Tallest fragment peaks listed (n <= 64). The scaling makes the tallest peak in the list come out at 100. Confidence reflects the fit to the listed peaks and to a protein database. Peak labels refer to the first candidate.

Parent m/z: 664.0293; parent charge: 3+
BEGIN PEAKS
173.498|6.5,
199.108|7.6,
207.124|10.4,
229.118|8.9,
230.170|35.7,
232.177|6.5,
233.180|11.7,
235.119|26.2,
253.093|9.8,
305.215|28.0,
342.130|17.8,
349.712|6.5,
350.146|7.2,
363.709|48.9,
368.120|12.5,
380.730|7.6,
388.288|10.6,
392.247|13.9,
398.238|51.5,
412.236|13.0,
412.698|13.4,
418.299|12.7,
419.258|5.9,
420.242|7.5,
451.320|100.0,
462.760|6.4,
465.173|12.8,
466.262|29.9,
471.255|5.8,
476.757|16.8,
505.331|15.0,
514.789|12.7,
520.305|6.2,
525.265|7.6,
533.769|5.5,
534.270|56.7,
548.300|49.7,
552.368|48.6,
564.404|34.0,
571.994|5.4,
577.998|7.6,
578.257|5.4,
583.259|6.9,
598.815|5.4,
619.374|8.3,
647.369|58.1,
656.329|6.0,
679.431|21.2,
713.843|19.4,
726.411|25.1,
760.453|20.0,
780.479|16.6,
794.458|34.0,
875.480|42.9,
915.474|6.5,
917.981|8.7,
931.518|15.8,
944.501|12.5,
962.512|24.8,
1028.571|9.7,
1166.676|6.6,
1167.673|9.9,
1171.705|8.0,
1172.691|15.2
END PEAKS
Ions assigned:
y1: 451.320
y2: 564.404
y3: 679.431
y4: 794.458
y5: 931.518
y5^2: 466.262
y6: 1028.571
y6^2: 514.789
b2: 419.258
b3: 548.300
b4: 647.369
b5: 760.453
b6: 875.480
b7: 962.512
b9^2: 598.815
b10^2: 656.329
b11^2: 713.843
b7-H2O: 944.501
a3: 520.305
a4: 619.374
internal PH-CO: 207.124
internal EV: 229.118
internal PH: 235.119
internal HD: 253.093
internal PHD: 350.146
internal HDD: 368.120
internal PHDD: 465.173
internal PHDDI: 578.257
cleaved tag: 305.215
Assignment: [+304.2071]-GGEVLDSPHDDIK[+304.2071], 99%
Elemental formula: C74[13C]14H142N18[15N]4O29
Theoretical neutral mass: 1989.0664 Da
Error: -0.2 ppm
Cleavages seen: 11 of 12
Residues whose order the peaks leave open: G1-G2

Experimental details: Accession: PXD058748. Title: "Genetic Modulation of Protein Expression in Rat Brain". The sample material stems from Rattus norvegicus. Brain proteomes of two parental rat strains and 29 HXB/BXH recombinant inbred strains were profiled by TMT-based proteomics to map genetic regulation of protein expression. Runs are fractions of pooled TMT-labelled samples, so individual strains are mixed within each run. Sample details: material: whole brain. The sample was digested using trypsin. Fragmentation: HCD; instrument: Orbitrap Fusion.